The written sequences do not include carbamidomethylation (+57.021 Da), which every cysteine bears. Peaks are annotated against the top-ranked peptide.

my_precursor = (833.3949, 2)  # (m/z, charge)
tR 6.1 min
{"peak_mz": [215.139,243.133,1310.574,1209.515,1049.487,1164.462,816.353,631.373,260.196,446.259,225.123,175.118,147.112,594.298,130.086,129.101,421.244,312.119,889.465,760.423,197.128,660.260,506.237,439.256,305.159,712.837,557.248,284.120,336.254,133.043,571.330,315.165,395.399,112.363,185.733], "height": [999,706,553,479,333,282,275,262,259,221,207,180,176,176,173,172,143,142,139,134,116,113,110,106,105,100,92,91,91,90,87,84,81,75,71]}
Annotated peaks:
147.112 y_1
260.196 y_2
446.259 y_4
631.373 y_6
760.423 y_7
889.465 y_8
1049.487 y_9
1209.515 y_10
1310.574 y_11
243.133 b_2
129.101 y_1-18
130.086 y_1-17
225.123 b_2-18
439.256 b_4-18
215.139 a_2
315.165 int(EGK)
133.043 Imm-C(cam)
Top candidate: ELLTCCEEGKGEIK [70%] or ELLTCCEEGKGELK [30%]
Neutral mass: 1664.775 Da

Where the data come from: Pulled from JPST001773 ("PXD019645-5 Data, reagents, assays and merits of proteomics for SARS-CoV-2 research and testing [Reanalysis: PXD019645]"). Digestion of the proteins employed trypsin. Mass spectrometer: Orbitrap Fusion Lumos.